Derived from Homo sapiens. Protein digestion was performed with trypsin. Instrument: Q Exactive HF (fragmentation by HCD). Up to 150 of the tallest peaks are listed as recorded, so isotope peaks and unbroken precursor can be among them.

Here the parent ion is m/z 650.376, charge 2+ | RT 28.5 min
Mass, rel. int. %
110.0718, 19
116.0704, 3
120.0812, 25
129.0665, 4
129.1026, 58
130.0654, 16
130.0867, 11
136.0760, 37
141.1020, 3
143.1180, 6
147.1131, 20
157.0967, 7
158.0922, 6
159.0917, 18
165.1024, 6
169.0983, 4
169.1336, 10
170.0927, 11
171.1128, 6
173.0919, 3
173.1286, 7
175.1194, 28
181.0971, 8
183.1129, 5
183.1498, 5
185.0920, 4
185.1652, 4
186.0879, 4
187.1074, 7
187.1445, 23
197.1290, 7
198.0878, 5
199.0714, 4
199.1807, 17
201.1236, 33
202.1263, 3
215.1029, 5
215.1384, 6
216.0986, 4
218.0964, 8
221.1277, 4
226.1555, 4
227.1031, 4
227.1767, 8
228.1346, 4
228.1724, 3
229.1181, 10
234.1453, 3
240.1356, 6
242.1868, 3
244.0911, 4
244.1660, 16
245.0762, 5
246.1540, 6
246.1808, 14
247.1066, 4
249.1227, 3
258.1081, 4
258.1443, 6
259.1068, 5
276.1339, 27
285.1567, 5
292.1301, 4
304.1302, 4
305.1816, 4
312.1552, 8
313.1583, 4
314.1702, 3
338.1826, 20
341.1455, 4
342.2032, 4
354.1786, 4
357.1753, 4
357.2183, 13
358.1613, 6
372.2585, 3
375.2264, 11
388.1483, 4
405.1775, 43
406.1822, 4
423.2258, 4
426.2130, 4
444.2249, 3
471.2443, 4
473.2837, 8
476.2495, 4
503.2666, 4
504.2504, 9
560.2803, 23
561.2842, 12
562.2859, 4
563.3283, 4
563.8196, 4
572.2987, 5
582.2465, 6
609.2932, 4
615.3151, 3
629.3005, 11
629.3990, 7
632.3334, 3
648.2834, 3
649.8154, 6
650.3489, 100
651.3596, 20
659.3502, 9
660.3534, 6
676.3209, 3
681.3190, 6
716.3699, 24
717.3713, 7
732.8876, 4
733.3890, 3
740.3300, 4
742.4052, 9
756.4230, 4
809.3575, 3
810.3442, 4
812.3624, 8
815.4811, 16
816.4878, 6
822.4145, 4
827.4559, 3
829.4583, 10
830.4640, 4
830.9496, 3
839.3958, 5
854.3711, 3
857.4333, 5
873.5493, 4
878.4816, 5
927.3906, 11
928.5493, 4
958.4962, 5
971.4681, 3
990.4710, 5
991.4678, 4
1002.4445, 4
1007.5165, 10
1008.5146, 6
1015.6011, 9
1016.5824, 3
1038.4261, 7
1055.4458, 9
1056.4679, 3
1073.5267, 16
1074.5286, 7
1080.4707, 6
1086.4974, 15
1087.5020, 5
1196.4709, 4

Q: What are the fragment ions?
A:
y1 +K 147.1131
y2 +P 244.1660
y3 +K 372.2585
y6 +GSL 629.3990
y7 +W 815.4811
y9 +SL 1015.6011
b2 +GV 157.0967
b3 +Q 285.1567
y1-NH3 130.0867
y2-H2O 226.1555
y10-H2O^2 563.3283
y10-NH3^2 563.8196
b4-H2O 354.1786
a2 129.1026
immonium W 159.0917
y7 isotope 816.4878

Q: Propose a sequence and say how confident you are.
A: GVQSLWGSLKPK (prob. 0.99)
Likely interfering peptide: NMQDMVEDYR (2+, m/z 650.77): y1 175.1194, y2 338.1826, y5 681.3190, y6 812.3624, y7 927.3906, y8 1055.4458